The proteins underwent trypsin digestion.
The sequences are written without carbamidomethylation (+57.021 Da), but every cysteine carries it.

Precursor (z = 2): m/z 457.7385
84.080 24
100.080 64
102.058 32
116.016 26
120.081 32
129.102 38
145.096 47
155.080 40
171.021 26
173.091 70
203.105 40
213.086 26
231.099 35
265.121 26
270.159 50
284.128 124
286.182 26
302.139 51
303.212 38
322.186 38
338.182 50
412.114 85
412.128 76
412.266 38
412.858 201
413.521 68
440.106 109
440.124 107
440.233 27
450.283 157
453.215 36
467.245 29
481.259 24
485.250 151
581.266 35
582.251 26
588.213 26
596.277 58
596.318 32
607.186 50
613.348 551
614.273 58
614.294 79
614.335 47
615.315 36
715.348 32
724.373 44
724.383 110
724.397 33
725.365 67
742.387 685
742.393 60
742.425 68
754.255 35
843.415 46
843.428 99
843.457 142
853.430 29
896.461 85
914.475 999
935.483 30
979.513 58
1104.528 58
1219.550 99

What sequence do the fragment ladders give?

The 2+ precursor ion, m/z 457.7385, has neutral mass 913.462 Da.

y ions read from the C-terminal end; the starting point is water plus a proton (19.018):
y2 303.212: +284.194 = perhaps K + R (order unknown)
y3 450.283: +147.071 = F
y4 613.348: +163.065 = Y
y5 742.387: +129.039 = E
y6 843.428: +101.041 = T
Remaining mass between the last y ion and MH+: 71.04 = A

The b series goes from the N-terminus, and its starting value is a proton (1.007):
b2 173.091: +172.084 = perhaps A + T (order unknown)
b3 302.139: +129.048 = E

Combined: ATEYF(284.194 Da). These steps give only the mass of each gap.

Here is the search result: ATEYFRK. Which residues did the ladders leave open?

284.194 = RK (calculated 284.196)
The whole peptide comes to 913.466 Da, against 913.462 measured.

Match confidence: almost certain, 99%
Fragment ions:
ion	m/z
y2	303.21
y3	450.28
y4	613.35
y5	742.39
y6	843.43
b2	173.09
b3	302.14
y1-H2O	129.10
y2-NH3	286.18
y4-NH3	596.32
y5-H2O	724.38
y5-NH3	725.37
b2-H2O	155.08
b3-H2O	284.13
a2	145.10
prec	914.48
int EYFR	596.28
imm(K-NH3)	84.08
imm(F)	120.08